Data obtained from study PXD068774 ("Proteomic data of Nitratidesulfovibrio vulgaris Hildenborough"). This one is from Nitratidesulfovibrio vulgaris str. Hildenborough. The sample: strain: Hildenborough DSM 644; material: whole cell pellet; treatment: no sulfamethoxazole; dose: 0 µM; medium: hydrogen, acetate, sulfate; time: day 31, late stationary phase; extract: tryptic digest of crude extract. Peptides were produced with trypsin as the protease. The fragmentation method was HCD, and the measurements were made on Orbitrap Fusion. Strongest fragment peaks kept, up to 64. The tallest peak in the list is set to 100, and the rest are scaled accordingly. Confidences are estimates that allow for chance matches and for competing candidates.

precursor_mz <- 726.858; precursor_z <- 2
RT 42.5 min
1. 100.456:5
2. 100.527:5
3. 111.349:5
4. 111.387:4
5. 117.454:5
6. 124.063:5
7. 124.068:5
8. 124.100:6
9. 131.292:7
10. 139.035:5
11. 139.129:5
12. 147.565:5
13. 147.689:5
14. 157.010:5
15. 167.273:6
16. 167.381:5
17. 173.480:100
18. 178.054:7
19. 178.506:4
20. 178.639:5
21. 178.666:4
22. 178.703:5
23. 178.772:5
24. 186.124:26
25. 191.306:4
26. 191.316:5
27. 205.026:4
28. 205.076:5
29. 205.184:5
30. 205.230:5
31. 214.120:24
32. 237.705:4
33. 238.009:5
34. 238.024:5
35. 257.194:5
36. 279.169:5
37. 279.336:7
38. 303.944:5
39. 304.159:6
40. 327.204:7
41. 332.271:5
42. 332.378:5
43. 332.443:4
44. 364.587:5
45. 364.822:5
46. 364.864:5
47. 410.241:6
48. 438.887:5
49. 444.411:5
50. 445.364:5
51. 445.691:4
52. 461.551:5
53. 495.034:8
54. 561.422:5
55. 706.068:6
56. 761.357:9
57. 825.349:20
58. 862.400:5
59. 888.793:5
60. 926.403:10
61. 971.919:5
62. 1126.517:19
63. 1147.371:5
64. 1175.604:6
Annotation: 186.12 [a2]; 214.12 [b2]; 327.20 [b3]; 410.24 [b4-18]; 761.36 [y7-64]; 825.35 [y7]; 862.40 [y8-64]; 926.40 [y8]; 1126.52 [y10]; 1175.60 [y11-64]
Candidates, best first:
#1 NVITVTPDTSMM[Oxidation]K	45%
#2 NVITVTPDTSM[Oxidation]MK	45%
The doubt is over which residue is modified.
Precursor neutral mass: 1451.701 Da